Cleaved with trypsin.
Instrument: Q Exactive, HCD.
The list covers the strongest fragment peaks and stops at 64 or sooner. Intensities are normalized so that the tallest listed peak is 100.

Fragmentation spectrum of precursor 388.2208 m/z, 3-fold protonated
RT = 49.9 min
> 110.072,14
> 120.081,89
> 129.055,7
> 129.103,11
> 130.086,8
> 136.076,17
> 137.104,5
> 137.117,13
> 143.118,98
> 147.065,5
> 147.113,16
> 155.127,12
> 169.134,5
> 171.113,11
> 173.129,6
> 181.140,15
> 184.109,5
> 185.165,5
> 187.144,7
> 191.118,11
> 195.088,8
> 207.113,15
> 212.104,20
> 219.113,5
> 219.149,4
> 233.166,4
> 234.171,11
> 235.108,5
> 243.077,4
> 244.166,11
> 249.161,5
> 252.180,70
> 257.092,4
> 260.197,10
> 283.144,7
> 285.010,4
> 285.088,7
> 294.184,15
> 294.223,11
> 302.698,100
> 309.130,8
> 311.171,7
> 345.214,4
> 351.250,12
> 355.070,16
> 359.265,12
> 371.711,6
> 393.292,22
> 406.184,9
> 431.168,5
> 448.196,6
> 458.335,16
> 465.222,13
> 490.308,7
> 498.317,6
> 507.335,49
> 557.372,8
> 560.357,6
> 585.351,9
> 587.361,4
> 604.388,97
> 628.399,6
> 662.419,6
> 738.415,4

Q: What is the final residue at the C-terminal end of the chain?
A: Lysine, i.e. K.

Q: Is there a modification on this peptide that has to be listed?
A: Yes, it has a heavy SILAC label on K11.

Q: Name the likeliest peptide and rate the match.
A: {"NGHVGISFVPK[Label:13C(6)15N(2)]": "99%"}

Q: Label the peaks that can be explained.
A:
m/z 155.127: y1+
m/z 252.180: y2+
m/z 351.250: y3+
m/z 498.317: y4+
m/z 585.351: y5+
m/z 309.130: b3+
m/z 465.222: b5+
m/z 137.117: y1-H2O+
m/z 234.171: y2-H2O+
m/z 448.196: b5-NH3+
m/z 110.072: Imm-H
m/z 120.081: Imm-F

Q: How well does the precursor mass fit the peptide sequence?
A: The m/z should be 388.2201 in theory, so the error is +1.7 ppm.

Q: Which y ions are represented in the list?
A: y1, y2, y3, y4 and y5.

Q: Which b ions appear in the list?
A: b3 and b5.